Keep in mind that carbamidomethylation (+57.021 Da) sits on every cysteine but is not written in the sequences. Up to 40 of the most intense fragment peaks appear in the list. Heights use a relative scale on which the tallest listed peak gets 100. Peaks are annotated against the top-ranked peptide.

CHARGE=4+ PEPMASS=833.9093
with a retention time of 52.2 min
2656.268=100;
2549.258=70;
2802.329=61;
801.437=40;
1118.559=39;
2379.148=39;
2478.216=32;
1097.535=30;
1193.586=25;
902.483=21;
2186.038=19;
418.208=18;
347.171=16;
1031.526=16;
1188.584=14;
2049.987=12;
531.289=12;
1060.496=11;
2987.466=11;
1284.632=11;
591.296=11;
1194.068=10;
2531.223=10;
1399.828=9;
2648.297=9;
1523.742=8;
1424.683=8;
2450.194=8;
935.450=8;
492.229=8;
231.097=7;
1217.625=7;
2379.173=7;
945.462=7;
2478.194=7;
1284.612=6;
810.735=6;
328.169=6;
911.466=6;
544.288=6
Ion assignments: 945.462 -> y8, 1060.496 -> y9, 1188.584 -> y10, 2186.038 -> y19, 347.171 -> b3, 418.208 -> b4, 531.289 -> b5, 1284.632 -> b12, 2802.329 -> b26
Potential peptides:
1. AFQAIFPEGSVHSLASHEHVKDVEADQEVR, 0.90
PTMs: none; Formula: C146H222N42O48; Mass error: -4.2 ppm; Explained intensity: 23%; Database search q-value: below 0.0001; Protein: Protein-serine/threonine kinase (SMACR_01802, A0A8S9A082); Protein's organism: Sordaria macrospora; Measured neutral mass: 3331.608 Da; Order taken from the database: A1-Q3, F6-V11, S13-V20, V23-D26, Q27-R30

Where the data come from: The sample was taken from Sordaria macrospora. Experimental condition: strain: R19027 (wild type); genotype: wild type; genome: PRJNA391581; material: mycelium; time: 7 days; medium: BMM liquid medium; method: trypsin digestion, pH 8. Peptides were produced with trypsin as the protease.